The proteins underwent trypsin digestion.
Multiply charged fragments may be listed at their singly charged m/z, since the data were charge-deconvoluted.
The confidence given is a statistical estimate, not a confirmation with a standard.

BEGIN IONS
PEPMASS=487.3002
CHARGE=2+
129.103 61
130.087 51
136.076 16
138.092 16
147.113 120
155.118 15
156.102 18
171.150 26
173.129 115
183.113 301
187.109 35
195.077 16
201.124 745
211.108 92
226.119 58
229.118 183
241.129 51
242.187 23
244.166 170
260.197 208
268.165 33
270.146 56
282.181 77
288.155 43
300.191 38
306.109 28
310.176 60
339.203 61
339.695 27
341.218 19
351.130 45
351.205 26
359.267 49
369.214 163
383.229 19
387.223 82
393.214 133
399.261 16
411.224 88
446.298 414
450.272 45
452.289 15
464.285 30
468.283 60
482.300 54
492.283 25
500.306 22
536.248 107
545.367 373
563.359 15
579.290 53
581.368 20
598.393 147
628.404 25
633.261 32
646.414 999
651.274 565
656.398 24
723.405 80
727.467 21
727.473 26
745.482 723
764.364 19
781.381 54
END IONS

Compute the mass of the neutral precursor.
Evaluating 2 × (m/z − 1.00728) gives 972.586 Da.

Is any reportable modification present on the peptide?
No, none.

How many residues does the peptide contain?
Length: 9 residues.

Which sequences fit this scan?
EVVTVSVLK
Certainty: confident, 99%

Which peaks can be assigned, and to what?
y6 at 646.414, a2 at 201.124, y7 at 745.482, y4 at 446.298, y5 at 545.367, y2 at 260.197, b2 at 229.118, y1 at 147.113, b2-H2O at 211.108, b4-H2O at 411.224, internal VTVS at 387.223, y1-H2O at 129.103, b3-H2O at 310.176, internal TVS-H2O at 270.146, y1-NH3 at 130.087, y3 at 359.267, internal TVS at 288.155, a3 at 300.191, internal VS at 187.109, y7-H2O at 727.473, y6-H2O at 628.404, y2-H2O at 242.187, internal VVTV at 399.261

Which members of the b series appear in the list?
b2.

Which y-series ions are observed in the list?
y1, y2, y3, y4, y5, y6 and y7.

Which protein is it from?
Sorting nexin-27 isoform X1 (LOC118274146, A0A9R0DBY5, Spodoptera frugiperda), residues 287 to 295; the same sequence is also encoded elsewhere (other genes: 2).